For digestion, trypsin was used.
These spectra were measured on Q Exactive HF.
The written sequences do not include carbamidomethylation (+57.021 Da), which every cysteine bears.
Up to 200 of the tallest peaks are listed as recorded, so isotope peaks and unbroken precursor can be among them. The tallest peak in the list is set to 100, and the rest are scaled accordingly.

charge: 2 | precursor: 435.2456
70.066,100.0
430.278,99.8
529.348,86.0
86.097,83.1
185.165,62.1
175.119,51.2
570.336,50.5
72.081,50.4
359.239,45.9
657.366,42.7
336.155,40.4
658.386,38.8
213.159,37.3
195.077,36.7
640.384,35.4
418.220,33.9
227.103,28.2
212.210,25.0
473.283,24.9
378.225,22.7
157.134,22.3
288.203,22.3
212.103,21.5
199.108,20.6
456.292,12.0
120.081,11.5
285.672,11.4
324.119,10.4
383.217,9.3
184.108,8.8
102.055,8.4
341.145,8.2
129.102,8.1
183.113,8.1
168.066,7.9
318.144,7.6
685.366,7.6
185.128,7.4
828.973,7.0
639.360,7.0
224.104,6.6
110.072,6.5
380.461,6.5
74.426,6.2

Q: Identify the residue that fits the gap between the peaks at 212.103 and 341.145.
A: That is a gap of 129.042, so it matches glutamate (E) (residue mass 129.043).

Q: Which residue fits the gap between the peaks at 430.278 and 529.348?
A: That is a gap of 99.070, so it matches valine (V) (residue mass 99.068).

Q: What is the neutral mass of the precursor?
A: The value is 868.477 Da, the product of (m/z − 1.00728) and 2.

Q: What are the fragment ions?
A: 70.066 (Imm-P), 72.081 (Imm-V), 86.097 (Imm-L/I), 102.055 (Imm-E), 157.134 (AI-28 internal), 175.119 (y_1), 184.108 (a_2), 185.128 (AI internal), 195.077 (b_2-17), 199.108 (PE-28 internal), 212.103 (b_2), 227.103 (PE internal), 288.203 (y_2), 324.119 (b_3-17), 341.145 (b_3), 359.239 (y_3), 378.225 (y_7^2), 430.278 (y_4), 529.348 (y_5), 640.384 (y_6-18), 658.386 (y_6)

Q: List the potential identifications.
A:
- NPEVAAIR [99%]

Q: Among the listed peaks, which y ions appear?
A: y1, y2, y3, y4, y5, y6 and y7.

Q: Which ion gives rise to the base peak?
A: Ion: Imm-P. m/z: 70.066. Corresponds to the immonium ion of proline.

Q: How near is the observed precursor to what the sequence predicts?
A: Theoretical m/z = 435.2456, thus error = 0.0 ppm.